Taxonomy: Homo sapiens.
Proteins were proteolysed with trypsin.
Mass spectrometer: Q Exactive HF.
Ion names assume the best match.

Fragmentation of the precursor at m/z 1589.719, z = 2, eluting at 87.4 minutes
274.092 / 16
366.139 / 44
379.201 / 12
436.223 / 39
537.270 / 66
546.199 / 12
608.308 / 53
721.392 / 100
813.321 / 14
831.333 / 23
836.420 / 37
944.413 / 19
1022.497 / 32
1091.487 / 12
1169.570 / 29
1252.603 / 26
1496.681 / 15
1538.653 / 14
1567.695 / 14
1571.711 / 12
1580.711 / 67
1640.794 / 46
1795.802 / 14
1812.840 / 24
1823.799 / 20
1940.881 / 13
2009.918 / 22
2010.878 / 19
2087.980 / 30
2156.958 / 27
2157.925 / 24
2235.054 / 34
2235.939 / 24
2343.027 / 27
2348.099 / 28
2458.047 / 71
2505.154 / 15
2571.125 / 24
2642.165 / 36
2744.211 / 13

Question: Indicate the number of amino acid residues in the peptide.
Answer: 27 amino acid residues.

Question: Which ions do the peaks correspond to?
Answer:
m/z 379.201: y3
m/z 436.223: y4
m/z 537.270: y5
m/z 546.199: b5
m/z 608.308: y6
m/z 721.392: y7
m/z 813.321: b8-H2O
m/z 831.333: b8
m/z 836.420: y8
m/z 944.413: b9
m/z 1022.497: y9
m/z 1091.487: b10
m/z 1169.570: y10
m/z 1252.603: y21++
m/z 1496.681: y25++
m/z 1538.653: b14
m/z 1580.711: precursor-H2O++
m/z 1640.794: y13
m/z 1795.802: y15-NH3
m/z 1812.840: y15
m/z 1823.799: b16
m/z 1940.881: y16
m/z 2009.918: b17
m/z 2087.980: y17
m/z 2156.958: b18
m/z 2235.054: y18
m/z 2343.027: b19
m/z 2348.099: y19
m/z 2458.047: b20
m/z 2571.125: b21
m/z 2642.165: b22

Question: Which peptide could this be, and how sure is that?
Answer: GEC[+57.0215]QAEGVLFFQGDREWFWDLATGTMK
Reliability: 99%
Not ruled out: none

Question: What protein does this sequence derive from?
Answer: Hemopexin (HPX, P02790), residues 152 to 178.